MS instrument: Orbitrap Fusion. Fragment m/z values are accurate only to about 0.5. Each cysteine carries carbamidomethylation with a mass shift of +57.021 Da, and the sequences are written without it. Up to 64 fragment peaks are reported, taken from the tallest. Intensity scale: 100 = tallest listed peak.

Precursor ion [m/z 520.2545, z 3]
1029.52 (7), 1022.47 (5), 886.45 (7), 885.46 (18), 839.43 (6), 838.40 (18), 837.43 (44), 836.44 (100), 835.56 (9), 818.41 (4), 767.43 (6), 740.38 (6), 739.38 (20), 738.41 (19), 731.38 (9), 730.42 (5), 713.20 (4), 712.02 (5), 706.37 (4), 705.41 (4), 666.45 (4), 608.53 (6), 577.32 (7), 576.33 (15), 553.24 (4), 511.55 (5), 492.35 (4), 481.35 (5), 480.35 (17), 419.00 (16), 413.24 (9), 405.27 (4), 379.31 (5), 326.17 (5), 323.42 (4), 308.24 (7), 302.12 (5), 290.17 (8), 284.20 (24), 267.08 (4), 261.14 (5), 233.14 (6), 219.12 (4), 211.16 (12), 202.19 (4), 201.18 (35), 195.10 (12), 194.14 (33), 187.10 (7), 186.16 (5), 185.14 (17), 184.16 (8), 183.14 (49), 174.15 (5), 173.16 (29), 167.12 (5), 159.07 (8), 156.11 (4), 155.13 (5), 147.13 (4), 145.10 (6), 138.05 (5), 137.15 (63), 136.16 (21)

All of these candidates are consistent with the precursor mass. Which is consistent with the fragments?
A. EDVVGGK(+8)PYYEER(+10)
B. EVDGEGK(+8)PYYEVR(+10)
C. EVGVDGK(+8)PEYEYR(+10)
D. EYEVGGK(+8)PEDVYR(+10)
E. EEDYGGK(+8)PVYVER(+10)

B.

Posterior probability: 99%
Peak assignments: 836.44 [y(6)], 837.43 [y(6) iso1], 201.18 [a(2)], 284.20 [y(2)], 136.16 [imm(Y)], 739.38 [y(5)], 185.14 [y(1)], 419.00 [y(6)^2], 576.33 [y(4)], 211.16 [b(2)-H2O], 413.24 [y(3)], 1029.52 [y(8)], 577.32 [y(4) iso1], 608.53 [y(10)^2], 740.38 [y(5) iso1], 167.12 [y(1)-H2O], 326.17 [b(3)-H2O], 492.35 [b(9)^2], 818.41 [y(6)-H2O]